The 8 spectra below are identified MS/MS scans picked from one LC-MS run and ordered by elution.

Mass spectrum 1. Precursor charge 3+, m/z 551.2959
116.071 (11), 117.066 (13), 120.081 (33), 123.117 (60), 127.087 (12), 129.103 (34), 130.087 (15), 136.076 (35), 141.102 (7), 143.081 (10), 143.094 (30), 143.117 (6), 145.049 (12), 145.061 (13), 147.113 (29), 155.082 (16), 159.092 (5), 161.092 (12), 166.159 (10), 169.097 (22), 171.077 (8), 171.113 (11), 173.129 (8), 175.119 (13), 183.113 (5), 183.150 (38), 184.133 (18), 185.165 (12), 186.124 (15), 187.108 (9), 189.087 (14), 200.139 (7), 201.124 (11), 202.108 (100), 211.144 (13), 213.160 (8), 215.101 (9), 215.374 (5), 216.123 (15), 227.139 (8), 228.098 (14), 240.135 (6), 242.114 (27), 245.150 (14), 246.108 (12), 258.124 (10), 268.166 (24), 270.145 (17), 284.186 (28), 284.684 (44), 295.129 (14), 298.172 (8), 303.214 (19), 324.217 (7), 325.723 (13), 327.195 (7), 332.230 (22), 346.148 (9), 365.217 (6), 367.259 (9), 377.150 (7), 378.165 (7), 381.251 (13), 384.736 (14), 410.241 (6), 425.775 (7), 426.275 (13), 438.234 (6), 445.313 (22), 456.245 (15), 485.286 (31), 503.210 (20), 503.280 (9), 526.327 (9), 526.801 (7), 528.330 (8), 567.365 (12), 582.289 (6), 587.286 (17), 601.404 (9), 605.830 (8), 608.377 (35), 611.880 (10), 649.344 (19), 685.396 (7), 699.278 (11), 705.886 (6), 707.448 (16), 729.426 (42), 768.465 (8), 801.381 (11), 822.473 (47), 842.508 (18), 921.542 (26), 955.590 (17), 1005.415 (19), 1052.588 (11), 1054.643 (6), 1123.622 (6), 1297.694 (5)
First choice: SGPLSSAMVDVYLGKK (0.99)
Species: Ectocarpus siliculosus
Peak identities: 117.066 is a2; 129.103 is y1-H2O; 130.087 is y1-NH3; 136.076 is imm. Y; 145.061 is b2; 147.113 is y1; 228.098 is int SSA-H2O; 242.114 is b3; 246.108 is int SSA; 268.166 is int GPL; 332.230 is y3; 377.150 is int SSAM; 378.165 is int DVY; 445.313 is y4; 456.245 is int PLSSA; 503.280 is y14+++; 582.289 is b7-H2O; 587.286 is int PLSSAM; 605.830 is y11++; 608.377 is y5; 649.344 is y12++; 705.886 is y13++; 707.448 is y6; 822.473 is y7; 921.542 is y8; 1052.588 is y9; 1123.622 is y10; 1297.694 is y12

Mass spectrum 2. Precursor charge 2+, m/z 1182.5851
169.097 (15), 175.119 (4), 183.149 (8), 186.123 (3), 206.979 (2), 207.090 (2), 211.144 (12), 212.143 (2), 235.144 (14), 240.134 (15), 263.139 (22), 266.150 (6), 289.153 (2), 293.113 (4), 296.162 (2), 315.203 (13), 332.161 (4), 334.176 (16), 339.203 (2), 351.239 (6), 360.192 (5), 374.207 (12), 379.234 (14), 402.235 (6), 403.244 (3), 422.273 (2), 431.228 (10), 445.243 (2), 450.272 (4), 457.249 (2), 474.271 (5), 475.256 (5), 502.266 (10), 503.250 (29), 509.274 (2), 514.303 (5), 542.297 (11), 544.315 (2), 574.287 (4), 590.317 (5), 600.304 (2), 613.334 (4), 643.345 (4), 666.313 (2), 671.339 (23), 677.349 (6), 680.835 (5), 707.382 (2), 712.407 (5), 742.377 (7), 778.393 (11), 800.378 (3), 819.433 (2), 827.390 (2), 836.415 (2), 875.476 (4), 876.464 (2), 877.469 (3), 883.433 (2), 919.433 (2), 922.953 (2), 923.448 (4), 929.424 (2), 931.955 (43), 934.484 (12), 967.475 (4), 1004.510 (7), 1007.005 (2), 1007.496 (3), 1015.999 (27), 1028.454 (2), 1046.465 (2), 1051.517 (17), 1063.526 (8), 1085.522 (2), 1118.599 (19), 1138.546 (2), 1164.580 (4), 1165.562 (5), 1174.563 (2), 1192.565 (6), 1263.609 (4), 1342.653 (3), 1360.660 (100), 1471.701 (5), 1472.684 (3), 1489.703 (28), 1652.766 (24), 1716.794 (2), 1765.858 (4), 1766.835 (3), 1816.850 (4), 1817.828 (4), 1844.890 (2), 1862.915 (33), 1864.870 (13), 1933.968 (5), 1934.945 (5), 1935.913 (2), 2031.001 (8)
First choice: YVAPAPLYEPAEEGVTSSTSPAK (0.99)
Species: Ectocarpus siliculosus
Peak identities: 169.097 is int AP; 183.149 is int PL-CO; 211.144 is int PL; 235.144 is a2; 240.134 is int APA; 263.139 is b2; 266.150 is int PAP; 293.113 is int YE; 315.203 is y3; 334.176 is b3; 339.203 is int VAPA; 374.207 is int PLY; 379.234 is int PAPL; 402.235 is y4; 431.228 is b4; 445.243 is int APLY; 474.271 is a5; 502.266 is b5; 503.250 is int PLYE; 542.297 is int PAPLY; 590.317 is y6; 600.304 is int PLYEP; 671.339 is int PAPLYE; 677.349 is y7; 680.835 is y14++; 712.407 is b7; 778.393 is y8; 875.476 is b8; 877.469 is y9; 883.433 is y17++; 922.953 is y18-H2O++; 923.448 is y18-NH3++; 931.955 is y18++; 934.484 is y10; 967.475 is y19++; 1004.510 is b9; 1007.005 is y20-H2O++; 1007.496 is y20-NH3++; 1015.999 is y20++; 1051.517 is y21++; 1063.526 is y11; 1174.563 is y12-H2O; 1192.565 is y12; 1263.609 is y13; 1342.653 is y14-H2O; 1360.660 is y14; 1471.701 is y15-H2O; 1472.684 is y15-NH3; 1489.703 is y15; 1652.766 is y16; 1765.858 is y17; 1844.890 is y18-H2O; 1862.915 is y18; 2031.001 is y20

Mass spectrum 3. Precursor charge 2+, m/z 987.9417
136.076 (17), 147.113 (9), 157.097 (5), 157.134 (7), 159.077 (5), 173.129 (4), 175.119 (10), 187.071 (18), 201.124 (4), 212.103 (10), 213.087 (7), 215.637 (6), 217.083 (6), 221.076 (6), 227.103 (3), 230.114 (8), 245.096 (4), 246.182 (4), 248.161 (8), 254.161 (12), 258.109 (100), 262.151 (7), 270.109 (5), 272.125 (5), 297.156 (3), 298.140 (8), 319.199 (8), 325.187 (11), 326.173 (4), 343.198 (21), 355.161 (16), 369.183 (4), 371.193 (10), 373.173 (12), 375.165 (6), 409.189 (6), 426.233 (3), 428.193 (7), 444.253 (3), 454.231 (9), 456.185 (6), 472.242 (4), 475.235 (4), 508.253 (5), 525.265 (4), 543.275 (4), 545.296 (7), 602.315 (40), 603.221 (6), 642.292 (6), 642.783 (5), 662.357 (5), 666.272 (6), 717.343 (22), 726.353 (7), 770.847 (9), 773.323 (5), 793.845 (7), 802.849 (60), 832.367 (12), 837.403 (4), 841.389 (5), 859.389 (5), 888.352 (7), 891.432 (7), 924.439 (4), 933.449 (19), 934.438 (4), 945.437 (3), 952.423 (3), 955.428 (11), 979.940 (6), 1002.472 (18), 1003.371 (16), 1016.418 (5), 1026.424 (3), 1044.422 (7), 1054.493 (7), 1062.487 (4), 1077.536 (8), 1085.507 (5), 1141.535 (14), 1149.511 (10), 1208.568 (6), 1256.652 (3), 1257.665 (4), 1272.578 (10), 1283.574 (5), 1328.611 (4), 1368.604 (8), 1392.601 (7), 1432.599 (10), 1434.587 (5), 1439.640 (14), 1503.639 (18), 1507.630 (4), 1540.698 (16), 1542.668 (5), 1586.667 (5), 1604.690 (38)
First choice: GVDTVAC(+57.02)MSVNDAFVM(+15.99)SR (0.99)
Species: Ectocarpus siliculosus
Peak identities: 157.097 is b2; 175.119 is y1; 262.151 is y2; 272.125 is b3; 355.161 is b4-H2O; 373.173 is b4; 409.189 is y3; 454.231 is b5-H2O; 472.242 is b5; 508.253 is y4; 525.265 is b6-H2O; 543.275 is b6; 726.353 is y6; 841.389 is y7; 891.432 is y8-CH4SO; 955.428 is y8; 1054.493 is y9; 1077.536 is y10-CH4SO; 1141.535 is y10; 1208.568 is y11-CH4SO; 1272.578 is y11; 1368.604 is y12-CH4SO; 1432.599 is y12; 1439.640 is y13-CH4SO; 1503.639 is y13

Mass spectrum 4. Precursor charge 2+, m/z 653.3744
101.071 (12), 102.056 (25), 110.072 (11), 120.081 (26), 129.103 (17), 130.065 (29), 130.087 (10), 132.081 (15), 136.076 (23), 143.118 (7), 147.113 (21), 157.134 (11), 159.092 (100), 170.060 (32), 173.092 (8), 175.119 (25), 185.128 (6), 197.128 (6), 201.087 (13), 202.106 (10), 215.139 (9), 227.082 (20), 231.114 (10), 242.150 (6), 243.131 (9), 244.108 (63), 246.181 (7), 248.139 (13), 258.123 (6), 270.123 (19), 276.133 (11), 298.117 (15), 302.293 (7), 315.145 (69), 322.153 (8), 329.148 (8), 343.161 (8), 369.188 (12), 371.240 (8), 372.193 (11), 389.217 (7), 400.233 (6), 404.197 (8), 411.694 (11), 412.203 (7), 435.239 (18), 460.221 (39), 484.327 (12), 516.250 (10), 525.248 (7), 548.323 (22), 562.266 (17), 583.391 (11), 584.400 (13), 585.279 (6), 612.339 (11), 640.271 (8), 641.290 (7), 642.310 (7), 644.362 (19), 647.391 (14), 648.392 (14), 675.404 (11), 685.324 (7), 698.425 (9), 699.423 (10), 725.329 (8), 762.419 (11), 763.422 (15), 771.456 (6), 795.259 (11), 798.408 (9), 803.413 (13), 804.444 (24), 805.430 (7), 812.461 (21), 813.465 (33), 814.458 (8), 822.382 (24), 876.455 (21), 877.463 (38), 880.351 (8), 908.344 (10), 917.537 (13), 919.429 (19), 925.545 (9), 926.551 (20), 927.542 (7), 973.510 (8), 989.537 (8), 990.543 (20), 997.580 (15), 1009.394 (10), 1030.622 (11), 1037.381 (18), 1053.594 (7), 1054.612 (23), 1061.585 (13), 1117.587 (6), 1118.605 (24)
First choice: QFLLESATGLVK (0.90)
Species: Ectocarpus siliculosus
Peak identities: 101.071 is a1; 102.056 is imm. E; 120.081 is imm. F; 129.103 is y1-H2O; 130.087 is y1-NH3; 147.113 is y1; 246.181 is y2; 248.139 is a2; 258.123 is b2-H2O; 276.133 is b2; 372.193 is b3-NH3; 389.217 is b3; 644.362 is precursor-H2O++; 675.404 is y7; 804.444 is y8; 917.537 is y9; 1030.622 is y10
Further peaks fit a co-eluting peptide: WGALNDVILM(+15.99)R [z=2] - 175.119 is y1; 244.108 is b2; 315.145 is b3; 322.153 is y2; 435.239 is y3; 548.323 is y4; 647.391 is y5; 762.419 is y6; 876.455 is y7

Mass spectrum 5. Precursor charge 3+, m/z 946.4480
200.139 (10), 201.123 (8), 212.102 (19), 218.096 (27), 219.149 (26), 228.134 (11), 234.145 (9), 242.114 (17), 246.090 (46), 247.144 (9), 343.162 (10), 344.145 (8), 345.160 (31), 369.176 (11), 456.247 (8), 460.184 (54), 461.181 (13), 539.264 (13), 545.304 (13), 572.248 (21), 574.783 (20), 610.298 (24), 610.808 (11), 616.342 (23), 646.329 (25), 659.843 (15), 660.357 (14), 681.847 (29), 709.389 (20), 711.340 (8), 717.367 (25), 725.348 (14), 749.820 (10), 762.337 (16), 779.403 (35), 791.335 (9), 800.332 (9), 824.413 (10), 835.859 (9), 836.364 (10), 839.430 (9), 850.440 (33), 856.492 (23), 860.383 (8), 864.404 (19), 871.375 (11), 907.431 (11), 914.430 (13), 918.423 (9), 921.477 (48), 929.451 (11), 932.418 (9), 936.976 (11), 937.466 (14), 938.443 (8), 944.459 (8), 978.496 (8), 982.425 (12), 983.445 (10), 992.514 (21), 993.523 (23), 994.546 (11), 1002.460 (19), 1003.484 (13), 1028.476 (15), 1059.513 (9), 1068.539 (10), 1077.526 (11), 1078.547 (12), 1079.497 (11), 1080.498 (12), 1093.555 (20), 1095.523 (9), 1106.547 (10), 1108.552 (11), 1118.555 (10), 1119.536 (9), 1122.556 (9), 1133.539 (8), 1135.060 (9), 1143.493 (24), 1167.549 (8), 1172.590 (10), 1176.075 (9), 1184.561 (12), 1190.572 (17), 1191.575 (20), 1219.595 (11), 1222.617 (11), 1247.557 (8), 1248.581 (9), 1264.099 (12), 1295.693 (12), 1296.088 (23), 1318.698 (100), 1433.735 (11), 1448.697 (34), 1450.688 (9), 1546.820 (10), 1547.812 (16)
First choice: VFPNM(+15.99)DVMRPADPEETAAAYAAALDR (0.90) / VFPNMDVM(+15.99)RPADPEETAAAYAAALDR (0.10)
Species: Ectocarpus siliculosus
Peak identities, assuming the first: 219.149 is a2; 247.144 is b2; 545.304 is y5; 616.342 is y6; 779.403 is y7; 850.440 is y8; 864.404 is y24+++; 921.477 is y9; 944.459 is y18++; 992.514 is y10; 993.523 is y10 isotope; 1059.513 is y20++; 1093.555 is y11; 1222.617 is y12; 1247.557 is y23++; 1264.099 is y24-CH4SO++; 1296.088 is y24++; 1448.697 is y14

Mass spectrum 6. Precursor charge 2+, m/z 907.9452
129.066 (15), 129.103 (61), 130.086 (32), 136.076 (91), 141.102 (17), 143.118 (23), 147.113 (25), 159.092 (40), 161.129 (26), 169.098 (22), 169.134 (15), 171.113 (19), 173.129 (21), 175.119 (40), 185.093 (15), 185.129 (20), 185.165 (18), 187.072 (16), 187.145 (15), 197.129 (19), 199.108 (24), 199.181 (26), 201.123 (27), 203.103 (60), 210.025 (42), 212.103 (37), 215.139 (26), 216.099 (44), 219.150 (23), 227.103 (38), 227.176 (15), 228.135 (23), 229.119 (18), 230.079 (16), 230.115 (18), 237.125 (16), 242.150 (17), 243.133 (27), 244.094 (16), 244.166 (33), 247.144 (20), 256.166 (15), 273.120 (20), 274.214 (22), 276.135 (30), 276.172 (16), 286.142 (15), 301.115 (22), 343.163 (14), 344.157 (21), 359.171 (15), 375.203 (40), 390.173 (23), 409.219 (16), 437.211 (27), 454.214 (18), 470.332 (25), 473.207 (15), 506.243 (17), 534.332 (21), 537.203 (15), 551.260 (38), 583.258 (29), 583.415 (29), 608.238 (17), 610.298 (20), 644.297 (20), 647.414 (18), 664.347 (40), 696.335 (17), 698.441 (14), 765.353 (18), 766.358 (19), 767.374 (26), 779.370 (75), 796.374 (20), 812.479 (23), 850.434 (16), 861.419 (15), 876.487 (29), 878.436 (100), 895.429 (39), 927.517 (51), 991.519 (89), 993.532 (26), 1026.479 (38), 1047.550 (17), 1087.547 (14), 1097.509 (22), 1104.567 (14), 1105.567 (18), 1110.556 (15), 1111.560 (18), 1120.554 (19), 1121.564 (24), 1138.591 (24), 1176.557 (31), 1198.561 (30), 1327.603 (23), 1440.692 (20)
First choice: VFQLETAMGAAIEC(+57.02)FK (0.99)
Species: Ectocarpus siliculosus
Peak identities: 129.103 is y1-H2O; 130.086 is y1-NH3; 147.113 is y1; 219.150 is a2; 247.144 is b2; 276.172 is y2-H2O; 375.203 is b3; 454.214 is y3; 583.258 is y4; 696.335 is y5; 767.374 is y6; 895.429 is y8; 1026.479 is y9; 1097.509 is y10; 1198.561 is y11; 1327.603 is y12; 1440.692 is y13

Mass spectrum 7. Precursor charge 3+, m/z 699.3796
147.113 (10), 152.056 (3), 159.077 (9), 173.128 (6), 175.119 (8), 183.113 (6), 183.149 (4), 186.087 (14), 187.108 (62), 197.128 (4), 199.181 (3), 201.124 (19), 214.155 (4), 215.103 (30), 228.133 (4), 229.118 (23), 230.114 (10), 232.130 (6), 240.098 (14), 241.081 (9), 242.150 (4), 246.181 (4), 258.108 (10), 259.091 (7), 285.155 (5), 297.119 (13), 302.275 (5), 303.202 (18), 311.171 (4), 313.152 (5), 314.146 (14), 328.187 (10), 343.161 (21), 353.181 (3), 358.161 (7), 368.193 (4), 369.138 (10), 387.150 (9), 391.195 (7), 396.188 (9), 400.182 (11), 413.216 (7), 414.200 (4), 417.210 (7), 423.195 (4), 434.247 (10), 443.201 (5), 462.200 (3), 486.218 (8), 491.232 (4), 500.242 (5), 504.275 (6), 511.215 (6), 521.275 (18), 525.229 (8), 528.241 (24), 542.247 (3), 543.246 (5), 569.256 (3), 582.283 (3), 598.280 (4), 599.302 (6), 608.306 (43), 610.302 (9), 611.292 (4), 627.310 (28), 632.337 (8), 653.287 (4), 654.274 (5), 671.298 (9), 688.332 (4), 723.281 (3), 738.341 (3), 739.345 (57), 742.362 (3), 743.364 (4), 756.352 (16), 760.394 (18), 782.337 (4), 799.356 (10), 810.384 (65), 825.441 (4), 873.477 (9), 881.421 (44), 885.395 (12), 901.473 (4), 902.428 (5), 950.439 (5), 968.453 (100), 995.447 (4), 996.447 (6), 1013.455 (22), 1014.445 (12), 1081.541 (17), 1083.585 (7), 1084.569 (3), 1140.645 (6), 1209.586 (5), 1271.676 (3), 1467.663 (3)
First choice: DLVLQQGAMGPLLQQLTDR (0.90)
Species: Ectocarpus siliculosus
Peak identities: 175.119 is y1; 201.124 is a2; 229.118 is b2; 328.187 is b3; 391.195 is y3; 504.275 is y4; 632.337 is y5; 743.364 is y6-NH3; 760.394 is y6; 825.441 is b8; 873.477 is y7; 1140.645 is y10; 1271.676 is y11

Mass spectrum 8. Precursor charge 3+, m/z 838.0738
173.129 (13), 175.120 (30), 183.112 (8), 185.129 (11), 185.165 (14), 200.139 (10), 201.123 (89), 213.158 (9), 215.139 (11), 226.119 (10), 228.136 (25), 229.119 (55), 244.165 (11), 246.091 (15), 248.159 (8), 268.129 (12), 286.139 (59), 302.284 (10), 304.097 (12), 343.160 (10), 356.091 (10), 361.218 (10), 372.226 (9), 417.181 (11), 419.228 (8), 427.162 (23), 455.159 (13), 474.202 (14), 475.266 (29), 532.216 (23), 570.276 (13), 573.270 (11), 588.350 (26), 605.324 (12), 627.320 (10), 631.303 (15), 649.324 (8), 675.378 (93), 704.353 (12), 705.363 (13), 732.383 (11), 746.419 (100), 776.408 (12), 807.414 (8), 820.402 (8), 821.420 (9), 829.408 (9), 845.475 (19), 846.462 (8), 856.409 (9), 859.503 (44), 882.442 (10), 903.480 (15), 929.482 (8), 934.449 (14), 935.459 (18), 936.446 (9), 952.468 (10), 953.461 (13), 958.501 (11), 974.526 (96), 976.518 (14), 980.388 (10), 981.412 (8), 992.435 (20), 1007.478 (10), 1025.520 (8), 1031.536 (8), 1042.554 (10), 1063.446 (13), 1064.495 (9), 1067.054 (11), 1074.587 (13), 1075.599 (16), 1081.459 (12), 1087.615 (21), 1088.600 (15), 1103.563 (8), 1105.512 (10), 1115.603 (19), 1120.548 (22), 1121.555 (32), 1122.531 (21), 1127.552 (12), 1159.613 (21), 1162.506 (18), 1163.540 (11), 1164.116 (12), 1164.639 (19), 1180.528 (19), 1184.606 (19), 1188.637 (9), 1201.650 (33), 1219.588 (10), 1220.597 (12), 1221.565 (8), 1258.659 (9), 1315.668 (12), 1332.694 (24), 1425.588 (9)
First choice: DLGMDPSTYTVMNLDLASLNSVR (0.99)
Species: Ectocarpus siliculosus
Peak identities: 175.120 is y1; 185.129 is int LA; 200.139 is int NL-CO; 201.123 is a2; 228.136 is int NL; 229.119 is b2; 246.091 is int MN; 268.129 is b3-H2O; 286.139 is b3; 304.097 is int GMD; 343.160 is int NLD; 361.218 is y3; 417.181 is b4; 474.202 is int MNLD; 475.266 is y4; 532.216 is b5; 588.350 is y5; 649.324 is int PSTYTV; 675.378 is y6; 746.419 is y7; 859.503 is y8; 974.526 is y9; 980.388 is b9; 1063.446 is b10-H2O; 1081.459 is b10; 1087.615 is y10; 1105.512 is y20-NH3++; 1162.506 is b11-H2O; 1180.528 is b11; 1184.606 is y11-NH3; 1201.650 is y11; 1315.668 is y12-NH3; 1332.694 is y12; 1425.588 is b13

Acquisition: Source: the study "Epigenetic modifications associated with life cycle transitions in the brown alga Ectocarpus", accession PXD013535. The analysed material came from Ectocarpus siliculosus. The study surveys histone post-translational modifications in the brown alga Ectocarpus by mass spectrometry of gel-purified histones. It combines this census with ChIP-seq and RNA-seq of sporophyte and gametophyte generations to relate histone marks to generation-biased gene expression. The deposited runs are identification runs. Digest: trypsin. Instrument: Q Exactive HF-X, HCD.